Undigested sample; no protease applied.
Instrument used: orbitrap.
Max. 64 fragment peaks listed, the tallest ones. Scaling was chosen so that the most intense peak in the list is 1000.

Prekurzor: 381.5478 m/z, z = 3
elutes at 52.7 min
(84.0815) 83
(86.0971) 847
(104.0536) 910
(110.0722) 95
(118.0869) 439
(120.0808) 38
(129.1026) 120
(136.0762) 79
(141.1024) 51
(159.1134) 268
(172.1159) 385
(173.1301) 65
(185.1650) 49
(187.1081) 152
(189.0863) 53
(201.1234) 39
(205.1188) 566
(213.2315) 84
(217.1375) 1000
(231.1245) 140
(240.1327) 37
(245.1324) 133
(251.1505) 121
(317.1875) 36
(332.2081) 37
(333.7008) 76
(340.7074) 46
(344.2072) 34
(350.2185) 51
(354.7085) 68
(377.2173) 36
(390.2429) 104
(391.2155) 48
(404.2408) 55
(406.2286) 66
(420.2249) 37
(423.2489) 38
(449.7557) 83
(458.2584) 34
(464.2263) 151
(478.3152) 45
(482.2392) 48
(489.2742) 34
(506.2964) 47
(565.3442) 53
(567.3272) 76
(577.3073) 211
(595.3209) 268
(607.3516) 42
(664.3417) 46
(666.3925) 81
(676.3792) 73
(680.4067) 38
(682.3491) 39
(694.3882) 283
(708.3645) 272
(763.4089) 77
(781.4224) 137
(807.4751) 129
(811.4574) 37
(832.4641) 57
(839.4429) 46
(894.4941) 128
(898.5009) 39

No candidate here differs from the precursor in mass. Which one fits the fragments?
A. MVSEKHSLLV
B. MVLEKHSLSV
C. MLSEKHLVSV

Select C (MLSEKHLVSV). How many b and y ions does each candidate match? 2 for A, 3 for B and 9 for C.

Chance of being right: 0.99
Identified fragments: 84.0815 is imm K-NH3 | 86.0971 is imm L/I | 104.0536 is imm M | 110.0722 is imm H | 118.0869 is y1 | 173.1301 is int(LS-CO) | 187.1081 is y2-H2O | 201.1234 is int(LS) | 205.1188 is y2 | 217.1375 is a2 | 245.1324 is b2 | 251.1505 is int(HL) | 350.2185 is int(HLV) | 420.2249 is b7++ | 449.7557 is y8++ | 458.2584 is int(LSEK) | 478.3152 is int(KHLV) | 482.2392 is int(SEKH) | 506.2964 is y9++ | 811.4574 is y7 | 839.4429 is b7 | 898.5009 is y8